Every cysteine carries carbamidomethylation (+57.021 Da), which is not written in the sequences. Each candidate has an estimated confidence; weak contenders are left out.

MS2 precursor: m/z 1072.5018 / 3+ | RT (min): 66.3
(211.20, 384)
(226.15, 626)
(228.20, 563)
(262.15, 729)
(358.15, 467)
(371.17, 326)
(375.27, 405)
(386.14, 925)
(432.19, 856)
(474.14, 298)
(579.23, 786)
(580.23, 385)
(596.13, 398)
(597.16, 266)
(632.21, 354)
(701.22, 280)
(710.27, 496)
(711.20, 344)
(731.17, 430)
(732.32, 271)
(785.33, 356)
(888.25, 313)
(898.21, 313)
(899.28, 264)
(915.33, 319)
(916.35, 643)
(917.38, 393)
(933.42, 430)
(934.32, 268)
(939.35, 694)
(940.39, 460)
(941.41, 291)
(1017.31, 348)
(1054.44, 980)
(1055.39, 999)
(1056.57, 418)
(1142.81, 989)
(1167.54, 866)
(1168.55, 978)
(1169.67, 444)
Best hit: VQMDNLTMPQCPLYEEVLDTQMFGLSR
Reliability: 90%
Monoisotopic mass: 3214.4807 Da | Error: +0.9 ppm | Bond coverage: 12 of 26 | Protein match: UPF0358 protein YlaN (ylaN, O07638) | Position in protein: 30-56 | Measured neutral mass: 3214.484 Da | Order taken from the database: V1-Q2, M3-D4, N5-L6, T7-M8, P9-V17, T20-Q21, S26-R27
Peaks accounted for:
| m/z | ion |
|---|---|
| 262.15 | y2 |
| 375.27 | y3 |
| 432.19 | y4 |
| 579.23 | y5 |
| 710.27 | y6 |
| 939.35 | y8 |
| 1054.44 | y9 |
| 1167.54 | y10 |
| 228.20 | b2 |
| 474.14 | b4 |
| 701.22 | b6 |
| 933.42 | b8 |
| 785.33 | b7-NH3 |
| 915.33 | b8-H2O |
| 916.35 | b8-NH3 |
| 580.23 | y5 iso1 |
| 917.38 | b8-NH3 iso1 |
| 934.32 | b8 iso1 |
| 940.39 | y8 iso1 |

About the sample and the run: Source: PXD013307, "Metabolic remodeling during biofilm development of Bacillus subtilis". The material is from Bacillus subtilis subsp. subtilis NCIB 3610 = ATCC 6051 = DSM 10. Digestion protease: trypsin. Precursors were fragmented using HCD. MS2 resolution: low (0.5 m/z tolerance).